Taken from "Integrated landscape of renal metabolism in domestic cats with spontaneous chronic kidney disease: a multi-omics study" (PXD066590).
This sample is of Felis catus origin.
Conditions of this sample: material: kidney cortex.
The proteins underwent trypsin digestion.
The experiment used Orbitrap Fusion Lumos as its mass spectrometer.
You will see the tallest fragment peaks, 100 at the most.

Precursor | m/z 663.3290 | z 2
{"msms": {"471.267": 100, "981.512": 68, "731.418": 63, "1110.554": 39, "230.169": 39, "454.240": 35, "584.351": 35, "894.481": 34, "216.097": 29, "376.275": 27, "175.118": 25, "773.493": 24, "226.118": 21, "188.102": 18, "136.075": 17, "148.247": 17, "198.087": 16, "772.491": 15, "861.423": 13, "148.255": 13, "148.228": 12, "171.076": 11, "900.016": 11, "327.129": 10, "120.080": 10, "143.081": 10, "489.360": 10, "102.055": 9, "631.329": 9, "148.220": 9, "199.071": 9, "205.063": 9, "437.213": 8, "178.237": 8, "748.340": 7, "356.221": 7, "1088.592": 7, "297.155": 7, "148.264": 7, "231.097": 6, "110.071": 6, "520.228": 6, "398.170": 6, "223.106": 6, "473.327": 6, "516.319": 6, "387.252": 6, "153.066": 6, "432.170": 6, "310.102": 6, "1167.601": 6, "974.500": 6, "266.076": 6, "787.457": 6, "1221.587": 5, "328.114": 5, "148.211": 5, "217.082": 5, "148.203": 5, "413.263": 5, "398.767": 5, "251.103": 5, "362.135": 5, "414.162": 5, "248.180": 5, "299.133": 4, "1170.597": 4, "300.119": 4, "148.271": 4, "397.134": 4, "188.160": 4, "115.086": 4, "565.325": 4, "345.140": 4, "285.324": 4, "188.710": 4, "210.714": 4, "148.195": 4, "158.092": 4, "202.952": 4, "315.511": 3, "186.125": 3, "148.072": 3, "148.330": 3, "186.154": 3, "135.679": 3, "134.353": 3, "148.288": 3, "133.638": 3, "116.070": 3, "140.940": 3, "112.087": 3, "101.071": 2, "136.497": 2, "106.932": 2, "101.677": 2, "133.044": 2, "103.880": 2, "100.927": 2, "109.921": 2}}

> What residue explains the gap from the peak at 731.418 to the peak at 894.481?
With a residue mass of 163.063, tyrosine (Y) matches the gap of 163.063.

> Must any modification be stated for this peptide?
No, none.

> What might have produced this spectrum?
1. NTESYFIPQAR - very high

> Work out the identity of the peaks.
y1	175.118
y4	471.267
y5	584.351
y6	731.418
y7	894.481
y8	981.512
y9	1110.554
b2	216.097
b3	345.140
b4	432.170
y1-NH3	158.092
y4-NH3	454.240
b2-H2O	198.087
b2-NH3	199.071
b3-H2O	327.129
b3-NH3	328.114
b4-H2O	414.162
a2	188.102
int. ES	217.082
int. SY-CO	223.106
int. PQ	226.118
int. TE	231.097
int. SY	251.103
int. PQA	297.155
int. SYF	398.170
immonium Q	101.071
immonium E	102.055
immonium R-NH3	112.087
immonium F	120.080
immonium Y	136.075

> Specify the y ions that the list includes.
y1, y4, y5, y6, y7, y8 and y9.

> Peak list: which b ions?
b2, b3 and b4.